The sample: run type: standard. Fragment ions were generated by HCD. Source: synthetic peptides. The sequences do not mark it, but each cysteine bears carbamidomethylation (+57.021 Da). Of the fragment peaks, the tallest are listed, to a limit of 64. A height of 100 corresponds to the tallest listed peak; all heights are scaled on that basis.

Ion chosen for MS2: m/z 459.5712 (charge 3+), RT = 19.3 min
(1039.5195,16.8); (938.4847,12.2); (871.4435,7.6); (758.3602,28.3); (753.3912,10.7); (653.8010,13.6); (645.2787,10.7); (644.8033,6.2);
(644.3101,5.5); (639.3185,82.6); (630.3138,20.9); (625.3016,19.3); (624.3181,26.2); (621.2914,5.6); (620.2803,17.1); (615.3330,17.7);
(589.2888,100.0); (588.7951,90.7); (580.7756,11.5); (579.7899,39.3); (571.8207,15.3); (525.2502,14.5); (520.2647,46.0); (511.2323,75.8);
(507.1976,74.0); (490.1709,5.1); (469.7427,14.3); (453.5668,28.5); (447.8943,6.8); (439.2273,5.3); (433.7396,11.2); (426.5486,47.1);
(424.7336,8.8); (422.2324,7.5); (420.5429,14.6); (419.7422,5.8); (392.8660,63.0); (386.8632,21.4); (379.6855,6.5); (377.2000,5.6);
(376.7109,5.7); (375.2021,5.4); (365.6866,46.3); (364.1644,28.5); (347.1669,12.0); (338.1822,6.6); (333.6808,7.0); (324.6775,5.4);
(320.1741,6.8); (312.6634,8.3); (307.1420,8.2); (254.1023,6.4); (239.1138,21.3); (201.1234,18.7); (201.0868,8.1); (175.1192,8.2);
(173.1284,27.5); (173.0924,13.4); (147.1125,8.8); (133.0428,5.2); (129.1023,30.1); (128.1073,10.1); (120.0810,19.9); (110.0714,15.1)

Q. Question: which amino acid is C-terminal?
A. Lysine, K.

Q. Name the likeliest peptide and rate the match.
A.
  VTHTGEKLFGCK 0.99

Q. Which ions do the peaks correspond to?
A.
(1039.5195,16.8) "y9"; (938.4847,12.2) "y8"; (871.4435,7.6) "n/a"; (758.3602,28.3) "n/a"; (753.3912,10.7) "b7"; (653.8010,13.6) "n/a"; (645.2787,10.7) "n/a"; (644.8033,6.2) "n/a";
(644.3101,5.5) "n/a"; (639.3185,82.6) "y11++"; (630.3138,20.9) "y11-H2O++"; (625.3016,19.3) "b6"; (624.3181,26.2) "y5"; (621.2914,5.6) "n/a"; (620.2803,17.1) "n/a"; (615.3330,17.7) "n/a";
(589.2888,100.0) "n/a"; (588.7951,90.7) "y10++"; (580.7756,11.5) "n/a"; (579.7899,39.3) "y10-H2O++"; (571.8207,15.3) "n/a"; (525.2502,14.5) "n/a"; (520.2647,46.0) "y9++"; (511.2323,75.8) "y4";
(507.1976,74.0) "n/a"; (490.1709,5.1) "n/a"; (469.7427,14.3) "y8++"; (453.5668,28.5) "precursor-H2O+++"; (447.8943,6.8) "n/a"; (439.2273,5.3) "b4"; (433.7396,11.2) "b8++"; (426.5486,47.1) "y11+++";
(424.7336,8.8) "b8-H2O++"; (422.2324,7.5) "n/a"; (420.5429,14.6) "n/a"; (419.7422,5.8) "n/a"; (392.8660,63.0) "y10+++"; (386.8632,21.4) "n/a"; (379.6855,6.5) "n/a"; (377.2000,5.6) "b7++";
(376.7109,5.7) "y6++"; (375.2021,5.4) "n/a"; (365.6866,46.3) "n/a"; (364.1644,28.5) "y3"; (347.1669,12.0) "n/a"; (338.1822,6.6) "b3"; (333.6808,7.0) "n/a"; (324.6775,5.4) "n/a";
(320.1741,6.8) "b3-H2O"; (312.6634,8.3) "y5++"; (307.1420,8.2) "y2"; (254.1023,6.4) "n/a"; (239.1138,21.3) "internal TH"; (201.1234,18.7) "b2"; (201.0868,8.1) "n/a"; (175.1192,8.2) "n/a";
(173.1284,27.5) "a2"; (173.0924,13.4) "n/a"; (147.1125,8.8) "y1"; (133.0428,5.2) "Imm-C(cam)"; (129.1023,30.1) "y1-H2O"; (128.1073,10.1) "n/a"; (120.0810,19.9) "Imm-F"; (110.0714,15.1) "Imm-H"